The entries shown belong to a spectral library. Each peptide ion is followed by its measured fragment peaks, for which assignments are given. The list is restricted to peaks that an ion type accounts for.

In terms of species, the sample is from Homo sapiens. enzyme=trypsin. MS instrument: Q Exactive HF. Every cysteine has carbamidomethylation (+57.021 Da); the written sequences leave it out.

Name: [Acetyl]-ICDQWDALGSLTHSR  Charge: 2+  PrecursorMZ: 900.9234
110.072;29 imm(H)
128.107;77 a1
133.043;11 imm(C(cam))
173.129;33 int SL-CO
175.120;35 y1
201.125;20 int SL
244.094;11 int DQ
262.152;21 y2
288.140;20 a2
298.122;27 b2-H2O
316.134;28 b2
399.212;22 y3
404.124;10 int CDQ
413.151;9 b3-H2O
431.160;29 b3
500.258;29 y4
559.218;33 b4
613.349;13 y5
677.337;11 y12-NH3++
700.384;20 y6
745.294;19 b5
757.398;100 y7
860.321;16 b6
870.484;54 y8
891.931;9 p-H2O++
892.416;16 p-NH3++
931.360;17 b7
941.520;74 y9
1039.524;9 y10-NH3
1056.546;98 y10
1242.626;73 y11
1353.663;13 y12-NH3
1370.695;19 y12
1485.737;40 y13
1645.742;12 y14
Estimated probability: 0.90

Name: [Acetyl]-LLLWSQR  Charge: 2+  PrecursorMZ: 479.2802
128.107;99 a1
156.102;1 b1
158.093;3 y1-NH3
159.092;5 imm(W)
175.119;16 y1
199.181;8 int LL-CO
216.098;5 int SQ
227.175;3 int LL
241.192;61 a2
251.176;3 b2-H2O
269.187;27 b2
272.176;2 int LW-CO
280.136;2 y4-NH3++
286.153;4 y2-NH3
300.172;4 int LW
303.179;3 y2
373.184;7 y3-NH3
382.272;1 b3
390.210;22 y3
558.281;2 y4-H2O
559.266;5 y4-NH3
576.290;60 y4
671.368;2 y5-H2O
672.351;4 y5-NH3
689.375;100 y5
785.434;1 y6-NH3
802.458;21 y6
Estimated probability: 0.85